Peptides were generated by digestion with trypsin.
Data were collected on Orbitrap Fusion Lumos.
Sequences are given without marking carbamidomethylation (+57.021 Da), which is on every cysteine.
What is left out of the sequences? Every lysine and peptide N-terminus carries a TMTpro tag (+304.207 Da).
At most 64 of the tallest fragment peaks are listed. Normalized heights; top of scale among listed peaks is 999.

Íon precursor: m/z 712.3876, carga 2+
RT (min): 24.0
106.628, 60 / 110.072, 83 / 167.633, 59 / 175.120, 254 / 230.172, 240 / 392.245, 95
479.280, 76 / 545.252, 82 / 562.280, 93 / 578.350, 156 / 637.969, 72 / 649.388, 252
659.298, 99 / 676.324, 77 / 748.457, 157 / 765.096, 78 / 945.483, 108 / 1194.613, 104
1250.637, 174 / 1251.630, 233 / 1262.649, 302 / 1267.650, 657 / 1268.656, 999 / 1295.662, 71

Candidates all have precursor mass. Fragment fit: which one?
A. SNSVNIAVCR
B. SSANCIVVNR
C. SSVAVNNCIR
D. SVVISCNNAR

C

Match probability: 0.99
Assignments:
175.120 y1
392.245 b1
479.280 b2
545.252 y4-17
562.280 y4
578.350 b3
649.388 b4
659.298 y5-17
676.324 y5
748.457 b5